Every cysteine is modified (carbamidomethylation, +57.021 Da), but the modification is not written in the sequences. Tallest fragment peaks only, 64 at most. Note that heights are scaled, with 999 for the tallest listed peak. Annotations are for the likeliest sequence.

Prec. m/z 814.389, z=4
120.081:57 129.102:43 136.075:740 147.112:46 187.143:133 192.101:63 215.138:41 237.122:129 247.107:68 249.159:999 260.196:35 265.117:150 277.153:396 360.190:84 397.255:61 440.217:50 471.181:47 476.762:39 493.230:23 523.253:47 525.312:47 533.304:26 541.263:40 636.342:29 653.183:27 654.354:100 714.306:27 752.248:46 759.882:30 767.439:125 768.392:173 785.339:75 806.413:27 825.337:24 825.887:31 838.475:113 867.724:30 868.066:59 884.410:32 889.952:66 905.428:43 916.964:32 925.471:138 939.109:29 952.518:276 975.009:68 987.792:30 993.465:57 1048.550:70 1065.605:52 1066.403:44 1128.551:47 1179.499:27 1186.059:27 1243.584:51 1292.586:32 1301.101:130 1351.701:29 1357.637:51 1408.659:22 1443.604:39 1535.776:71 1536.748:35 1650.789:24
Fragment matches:
* 147.112 = y1 +K
* 260.196 = y2 +I
* 397.255 = y3 +H
* 525.312 = y4 +Q
* 767.439 = y6 +LE
* 838.475 = y7 +A
* 952.518 = y8 +N
* 476.762 = y8 2+
* 1065.605 = y9 +I
* 533.304 = y9 2+
* 1351.701 = y12 +GND
* 1535.776 = y14 +PS
* 768.392 = y14 2+
* 1650.789 = y15 +D
* 889.952 = y16 2+ +K
* 925.471 = y17 2+ +A
* 975.009 = y18 2+ +V
* 1048.550 = y19 2+ +F
* 1128.551 = y20 2+ +C
* 1186.059 = y21 2+ +D
* 1243.584 = y22 2+ +D
* 867.724 = y23 3+ +D
* 1357.637 = y24 2+ +I
* 905.428 = y24 3+
* 939.109 = y25 3+ +T
* 993.465 = y26 3+ +Y
* 277.153 = b2 +YI
* 440.217 = b3 +Y
* 541.263 = b4 +T
* 654.354 = b5 +I
* 884.410 = b7 +DD
* 1301.101 = b23 2+
* 129.102 = y1-H2O
* 759.882 = y14-NH3 2+
* 916.964 = y17-NH3 2+
* 523.253 = b4-H2O
* 636.342 = b5-H2O
* 1292.586 = b23-NH3 2+
* 249.159 = a2
* 187.143 = int TI-CO
* 215.138 = int TI
* 237.122 = int YT-CO
* 247.107 = int YT-H2O
* 265.117 = int YT
* 471.181 = int PSGND
* 493.230 = int YTID
* 120.081 = F immonium
* 136.075 = Y immonium
* 868.066 = y23 3+ M+1
Top candidate: YIYTIDDDCFVAKDPSGNDINALEQHIK
Reliability: confident, 99%
Formula: C143H216N36O49S; Monoisotopic mass: 3253.5238 Da; Intensity explained: 90%; Source protein: UDP-arabinopyranose mutase (AXG93_3217s1280, A0A176VXV8); Organism: Marchantia polymorpha; Precursor neutral mass: 3253.527 Da

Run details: Source organism: Marchantia polymorpha. The proteins underwent trypsin digestion. The instrument was Q Exactive Plus, and the fragmentation method was HCD.